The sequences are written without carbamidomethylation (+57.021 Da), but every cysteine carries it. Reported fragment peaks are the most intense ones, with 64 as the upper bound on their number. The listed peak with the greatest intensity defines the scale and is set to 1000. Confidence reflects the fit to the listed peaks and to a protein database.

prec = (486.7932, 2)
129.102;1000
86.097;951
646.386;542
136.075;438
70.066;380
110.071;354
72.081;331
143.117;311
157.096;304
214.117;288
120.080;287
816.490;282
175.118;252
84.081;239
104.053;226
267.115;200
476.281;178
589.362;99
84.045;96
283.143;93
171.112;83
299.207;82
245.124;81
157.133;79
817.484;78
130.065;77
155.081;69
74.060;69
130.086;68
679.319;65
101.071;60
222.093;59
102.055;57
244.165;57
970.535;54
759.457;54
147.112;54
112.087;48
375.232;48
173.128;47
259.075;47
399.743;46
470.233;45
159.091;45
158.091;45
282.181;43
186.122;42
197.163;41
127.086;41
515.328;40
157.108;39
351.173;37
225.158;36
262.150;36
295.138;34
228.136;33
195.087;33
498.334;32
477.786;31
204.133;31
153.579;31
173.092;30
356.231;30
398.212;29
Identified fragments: y1 = 175.118; y2 = 262.150; y3 = 375.232; y4 = 476.281; y5 = 589.362; y6 = 646.386; y8 = 816.490; b2 = 157.096; b3 = 214.117; y1-H2O = 157.108; y1-NH3 = 158.091; y2-NH3 = 245.124; y8-H2O++ = 399.743; a2 = 129.102; a3 = 186.122; p-H2O++ = 477.786; int(GL-CO) = 143.117; int(GL) = 171.112; immonium V = 72.081; immonium T = 74.060; immonium L/I = 86.097; immonium R-NH3 = 112.087
Potential peptides:
#1 GVGLGLTISR (99%)
Mass error: -4.7 ppm
Intensity explained: 56%
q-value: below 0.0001
Protein: histidine kinase (NITMOv2_3002, A0A0K2GFP7)
Order not shown by the fragments: G1-V2

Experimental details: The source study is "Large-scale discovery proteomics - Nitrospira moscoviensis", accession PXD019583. organism=Nitrospira moscoviensis. The proteins had been digested by trypsin. Which instrument? Q Exactive.